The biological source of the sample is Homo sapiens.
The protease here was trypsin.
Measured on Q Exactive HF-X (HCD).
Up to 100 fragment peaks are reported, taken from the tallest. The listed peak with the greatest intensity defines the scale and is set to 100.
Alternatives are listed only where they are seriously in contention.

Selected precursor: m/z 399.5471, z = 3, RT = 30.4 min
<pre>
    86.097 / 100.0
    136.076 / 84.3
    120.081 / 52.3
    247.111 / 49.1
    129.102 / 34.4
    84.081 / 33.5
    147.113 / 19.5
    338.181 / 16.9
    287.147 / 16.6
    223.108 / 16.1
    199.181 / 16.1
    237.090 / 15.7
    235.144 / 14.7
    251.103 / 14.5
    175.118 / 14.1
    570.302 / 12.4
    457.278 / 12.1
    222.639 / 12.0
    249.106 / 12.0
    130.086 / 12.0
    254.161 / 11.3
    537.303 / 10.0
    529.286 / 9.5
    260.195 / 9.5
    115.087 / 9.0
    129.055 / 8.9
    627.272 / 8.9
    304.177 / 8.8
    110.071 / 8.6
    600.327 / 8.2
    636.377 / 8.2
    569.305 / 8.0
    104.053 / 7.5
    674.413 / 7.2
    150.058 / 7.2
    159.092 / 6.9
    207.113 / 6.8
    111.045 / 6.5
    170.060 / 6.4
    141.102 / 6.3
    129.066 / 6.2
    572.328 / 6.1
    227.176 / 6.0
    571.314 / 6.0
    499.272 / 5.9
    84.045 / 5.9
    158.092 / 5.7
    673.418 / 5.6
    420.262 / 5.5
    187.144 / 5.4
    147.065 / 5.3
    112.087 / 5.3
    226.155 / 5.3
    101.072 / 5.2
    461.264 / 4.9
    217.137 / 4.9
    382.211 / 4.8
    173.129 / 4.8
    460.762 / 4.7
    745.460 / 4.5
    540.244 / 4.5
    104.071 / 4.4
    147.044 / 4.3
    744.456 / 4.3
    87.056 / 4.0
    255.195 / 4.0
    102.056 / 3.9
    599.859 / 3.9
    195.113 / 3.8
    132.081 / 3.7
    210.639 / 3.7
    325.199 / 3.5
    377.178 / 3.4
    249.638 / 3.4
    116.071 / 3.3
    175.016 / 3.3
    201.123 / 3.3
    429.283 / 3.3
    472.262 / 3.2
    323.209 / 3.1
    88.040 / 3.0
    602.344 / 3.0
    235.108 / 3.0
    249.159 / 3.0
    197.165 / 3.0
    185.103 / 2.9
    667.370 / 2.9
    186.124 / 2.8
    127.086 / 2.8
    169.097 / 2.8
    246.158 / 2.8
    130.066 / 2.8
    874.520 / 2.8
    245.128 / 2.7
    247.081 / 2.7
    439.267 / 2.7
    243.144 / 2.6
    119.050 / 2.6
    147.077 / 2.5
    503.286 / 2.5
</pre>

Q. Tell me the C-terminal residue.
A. Arginine [R].

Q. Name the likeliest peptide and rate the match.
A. KGTGLLSSDYR (prob. 99%)

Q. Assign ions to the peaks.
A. 84.081 = imm. K-NH3; 86.097 = imm. L/I; 88.040 = imm. D; 112.087 = imm. R-NH3; 136.076 = imm. Y; 158.092 = y1-NH3+; 169.097 = b2-NH3+; 175.118 = y1+; 186.124 = b2+; 338.181 = y2+; 429.283 = a5+; 439.267 = b5-H2O+; 457.278 = b5+; 540.244 = y4+; 627.272 = y5+